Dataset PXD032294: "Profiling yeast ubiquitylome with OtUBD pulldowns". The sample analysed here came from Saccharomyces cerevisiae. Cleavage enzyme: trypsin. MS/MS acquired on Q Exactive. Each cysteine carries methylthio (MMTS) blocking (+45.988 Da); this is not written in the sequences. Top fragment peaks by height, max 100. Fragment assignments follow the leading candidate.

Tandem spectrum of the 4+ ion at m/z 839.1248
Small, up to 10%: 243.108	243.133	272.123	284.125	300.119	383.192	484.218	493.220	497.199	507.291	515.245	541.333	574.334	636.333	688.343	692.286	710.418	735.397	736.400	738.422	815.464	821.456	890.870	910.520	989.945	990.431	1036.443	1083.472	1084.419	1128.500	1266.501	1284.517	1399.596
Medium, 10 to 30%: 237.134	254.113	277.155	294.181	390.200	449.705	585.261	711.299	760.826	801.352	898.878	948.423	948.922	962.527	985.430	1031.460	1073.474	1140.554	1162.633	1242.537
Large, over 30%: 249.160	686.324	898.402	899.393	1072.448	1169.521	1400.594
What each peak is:
898.40	y7+
686.32	y5+
1169.52	y10+
898.88	b15++
985.43	y8+
254.11	SPS-H2O internal
948.92	b16++ iso1
237.13	HV internal
449.71	y7++
801.35	y6+
948.42	b16++
585.26	y10++
711.30	b12++
760.83	b13++
493.22	y8++
990.43	b17-NH3++
243.11	b2+
1284.52	b11+
989.95	b17-H2O++
1084.42	b9+
1266.50	b11-H2O+
300.12	SPD internal
272.12	SPS internal
484.22	y8-H2O++
First choice: NQSDHSNWDSIHVFEVTTSPSSPDSFNYR
Confidence in the match: probable
Also possible: none
Formula: C145H205N41O52
Monoisotopic mass: 3352.4657 Da
Precursor mass error: +1.3 ppm
Matched intensity: 53%
Cleavages seen: 12 of 28
Protein match: F-actin-capping protein subunit beta (CAP2, P13517)
Position in protein: 149-177
Measured neutral mass: 3352.470 Da
Residues whose order the peaks leave open: N1-Q2, S3-D9, S10-I11, F14-E15, T17-S19, P20-S21, S25-R29